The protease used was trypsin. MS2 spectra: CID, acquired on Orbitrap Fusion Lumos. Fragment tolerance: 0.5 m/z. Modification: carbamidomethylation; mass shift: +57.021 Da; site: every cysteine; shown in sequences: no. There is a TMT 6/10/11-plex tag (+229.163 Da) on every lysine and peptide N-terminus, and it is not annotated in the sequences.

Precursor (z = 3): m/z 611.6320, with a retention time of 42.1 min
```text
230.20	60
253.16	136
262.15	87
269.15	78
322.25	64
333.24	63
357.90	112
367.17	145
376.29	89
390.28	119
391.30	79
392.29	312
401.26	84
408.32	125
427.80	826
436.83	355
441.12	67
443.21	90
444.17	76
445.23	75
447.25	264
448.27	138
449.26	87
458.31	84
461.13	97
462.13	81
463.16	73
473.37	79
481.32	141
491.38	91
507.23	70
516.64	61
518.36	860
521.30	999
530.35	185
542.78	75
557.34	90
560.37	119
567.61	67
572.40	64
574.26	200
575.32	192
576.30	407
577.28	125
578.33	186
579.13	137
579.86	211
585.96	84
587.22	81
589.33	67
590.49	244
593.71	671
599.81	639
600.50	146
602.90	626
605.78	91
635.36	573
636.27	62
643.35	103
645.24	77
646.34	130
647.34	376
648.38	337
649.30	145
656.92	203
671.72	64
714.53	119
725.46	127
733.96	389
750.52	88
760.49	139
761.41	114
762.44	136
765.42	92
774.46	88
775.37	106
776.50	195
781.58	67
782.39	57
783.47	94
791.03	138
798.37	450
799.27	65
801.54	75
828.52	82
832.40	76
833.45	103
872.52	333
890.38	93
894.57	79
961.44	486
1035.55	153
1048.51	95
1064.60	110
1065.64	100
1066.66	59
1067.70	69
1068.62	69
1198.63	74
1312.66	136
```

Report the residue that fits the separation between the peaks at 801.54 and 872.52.
The distance between the peaks is 70.98, which fits the residue mass of alanine (A), 71.04.

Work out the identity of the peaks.
- y2 +PH, 253.16
- y3 +N, 367.17
- y5 +PG, 521.30
- y6 +N, 635.36
- y7 +Y, 798.37
- y8 +Y, 961.44
- y8(2+), 481.32
- y9(2+) +A, 516.64
- y10(2+) +S, 560.37
- b4, 572.40
- b5 +A, 643.35
- b6 +A, 714.53
- b7 +S, 801.54
- b8 +A, 872.52
- b8(2+), 436.83
- b9 +Y, 1035.55
- b9(2+), 518.36
- b10 +Y, 1198.63
- b10(2+), 599.81
- b11 +N, 1312.66
- b11(2+), 656.92
- b13(2+) +PG, 733.96
- b14(2+) +N, 791.03
- b7-H2O, 783.47
- b8-H2O(2+), 427.80
- a3, 473.37
- p-H2O(3+), 605.78
- y6 13C, 636.27
- y7 13C, 799.27

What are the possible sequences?
AAEAAASAYYNPGNPH (99%)

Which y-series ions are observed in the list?
y2, y3, y5, y6, y7, y8, y9 and y10.

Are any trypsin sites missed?
None were missed.